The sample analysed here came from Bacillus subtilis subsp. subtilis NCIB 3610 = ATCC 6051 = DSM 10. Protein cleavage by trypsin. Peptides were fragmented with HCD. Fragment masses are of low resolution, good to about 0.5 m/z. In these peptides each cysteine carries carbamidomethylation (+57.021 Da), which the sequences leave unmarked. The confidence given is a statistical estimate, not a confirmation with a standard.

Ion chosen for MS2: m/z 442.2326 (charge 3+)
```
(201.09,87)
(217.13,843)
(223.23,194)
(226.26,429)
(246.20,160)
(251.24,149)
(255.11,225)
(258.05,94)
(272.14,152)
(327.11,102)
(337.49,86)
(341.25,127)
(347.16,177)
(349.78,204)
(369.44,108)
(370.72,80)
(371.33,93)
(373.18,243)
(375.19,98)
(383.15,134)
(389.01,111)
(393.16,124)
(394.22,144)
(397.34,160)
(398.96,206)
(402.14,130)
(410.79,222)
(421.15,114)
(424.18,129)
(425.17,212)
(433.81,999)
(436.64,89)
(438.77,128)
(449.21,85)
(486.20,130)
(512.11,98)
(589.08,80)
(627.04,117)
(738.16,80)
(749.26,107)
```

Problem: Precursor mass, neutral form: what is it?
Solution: 1323.676 Da, from (m/z − 1.00728) × 3.

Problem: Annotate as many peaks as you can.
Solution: 246.20 = y(2); 375.19 = y(3); 438.77 = y(7)^2+; 251.24 = b(2); 449.21 = b(4); 223.23 = a(2)

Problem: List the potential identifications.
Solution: {"HIVVKDEEEAR": "99%"}

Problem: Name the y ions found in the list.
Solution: y2, y3 and y7.

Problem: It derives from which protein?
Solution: Putative peptidyl-prolyl cis-trans isomerase YacD (yacD, P37566), residues 161 to 171.